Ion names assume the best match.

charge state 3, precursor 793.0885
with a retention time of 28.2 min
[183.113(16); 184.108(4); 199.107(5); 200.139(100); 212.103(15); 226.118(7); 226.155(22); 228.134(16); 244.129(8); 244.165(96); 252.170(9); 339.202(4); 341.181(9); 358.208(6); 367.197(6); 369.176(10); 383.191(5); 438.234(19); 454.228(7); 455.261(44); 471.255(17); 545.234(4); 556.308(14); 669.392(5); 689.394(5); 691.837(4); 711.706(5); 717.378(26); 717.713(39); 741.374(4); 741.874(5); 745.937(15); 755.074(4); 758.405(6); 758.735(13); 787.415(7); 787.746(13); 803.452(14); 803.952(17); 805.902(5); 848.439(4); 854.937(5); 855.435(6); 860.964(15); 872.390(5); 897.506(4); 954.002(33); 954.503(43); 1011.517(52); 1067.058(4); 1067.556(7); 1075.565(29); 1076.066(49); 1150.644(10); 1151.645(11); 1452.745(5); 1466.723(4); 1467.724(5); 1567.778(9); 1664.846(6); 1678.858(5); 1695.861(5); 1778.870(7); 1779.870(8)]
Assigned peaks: y2+ (244.165) | y3+ (358.208) | y4+ (455.261) | y5+ (556.308) | y6+ (669.392) | y8+ (897.506) | y11+ (1150.644) | y13++ (689.394) | y14++ (745.937) | y15++ (803.452) | y16++ (860.964) | y17++ (954.002) | y18++ (1011.517) | y19++ (1075.565) | y19+++ (717.378) | y20+++ (755.074) | b2+ (228.134) | b4+ (471.255) | b15++ (854.937) | b19++ (1067.556) | y2-H2O+ (226.155) | y3-NH3+ (341.181) | y4-NH3+ (438.234) | y19-NH3++ (1067.058) | b3-NH3+ (339.202) | b4-NH3+ (454.228) | a2+ (200.139) | precursor-NH3+++ (787.415) | internal PN-CO (184.108) | internal TP (199.107) | internal PN (212.103) | internal KD (244.129) | internal PGVE (383.191) | internal KDWD (545.234) | y19+++ 13C (717.713) | precursor-NH3+++ 13C (787.746) | y15++ 13C (803.952) | b15++ 13C (855.435) | y17++ 13C (954.503) | y19++ 13C (1076.066) | y11+ 13C (1151.645)
Candidate: NIKDWDDLARPGVEVITPNPK
Confidence: high
Could also be: -
Monoisotopic mass: 2376.2438 Da; Matched intensity: 84%; Cleavages seen: 15 of 20; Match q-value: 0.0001; Organism: Acetivibrio thermocellus; Neutral mass: 2376.244 Da; Residues whose order the peaks leave open: A9-R10, P11-V13, E14-V15, P20-K21

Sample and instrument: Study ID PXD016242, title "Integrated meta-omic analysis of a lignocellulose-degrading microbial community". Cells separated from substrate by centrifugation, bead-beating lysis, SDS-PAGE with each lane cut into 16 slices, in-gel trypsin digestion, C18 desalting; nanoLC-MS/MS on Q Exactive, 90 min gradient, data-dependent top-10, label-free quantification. Sample details: organism: SEM1b microbial consortium (Ruminiclostridium thermocellum, Coprothermobacter proteolyticus, Methanothermobacter thermautotrophicus and others); material: cells from culture; medium: spruce cellulose medium; time: 13 h. The protein sample was treated with trypsin for digestion. Fragmentation by HCD; spectra measured on Q Exactive.